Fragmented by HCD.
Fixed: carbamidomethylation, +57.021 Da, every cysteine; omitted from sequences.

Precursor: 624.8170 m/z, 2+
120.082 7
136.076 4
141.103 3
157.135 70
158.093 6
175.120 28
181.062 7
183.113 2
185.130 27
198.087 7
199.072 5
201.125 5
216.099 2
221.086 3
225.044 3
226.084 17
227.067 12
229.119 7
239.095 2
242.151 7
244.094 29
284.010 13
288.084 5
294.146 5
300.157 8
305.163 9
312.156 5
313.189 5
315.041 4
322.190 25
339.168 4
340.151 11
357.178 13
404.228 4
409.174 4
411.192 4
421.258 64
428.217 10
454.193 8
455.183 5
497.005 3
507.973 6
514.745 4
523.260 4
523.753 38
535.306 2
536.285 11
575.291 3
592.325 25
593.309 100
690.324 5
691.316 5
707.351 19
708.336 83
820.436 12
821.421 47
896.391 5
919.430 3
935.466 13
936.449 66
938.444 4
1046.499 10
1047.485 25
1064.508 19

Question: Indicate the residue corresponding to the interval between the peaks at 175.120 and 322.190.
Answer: The residue matching the gap of 147.070 is phenylalanine (F), residue mass 147.068.

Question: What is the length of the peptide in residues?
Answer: Number of residues: 11.

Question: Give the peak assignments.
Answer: 175.120 (y1), 322.190 (y2), 421.258 (y3), 536.285 (y4), 593.309 (y5), 708.336 (y6), 821.421 (y7), 936.449 (y8), 1064.508 (y9), 185.130 (b2), 313.189 (b3), 428.217 (b4), 158.093 (y1-NH3), 305.163 (y2-NH3), 404.228 (y3-NH3), 690.324 (y6-H2O), 691.316 (y6-NH3), 919.430 (y8-NH3), 1046.499 (y9-H2O), 1047.485 (y9-NH3), 523.753 (y9-H2O++), 411.192 (b4-NH3), 157.135 (a2), 201.125 (internal-DL-CO), 216.099 (internal-QD-CO), 229.119 (internal-DL), 242.151 (internal-LQ), 244.094 (internal-QD), 288.084 (internal-DGN(deam)), 357.178 (internal-LQD), 120.082 (immonium F)

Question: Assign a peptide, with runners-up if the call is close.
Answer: ALQDLDGN(deam)VFR (firm)

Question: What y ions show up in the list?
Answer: y1, y2, y3, y4, y5, y6, y7, y8 and y9.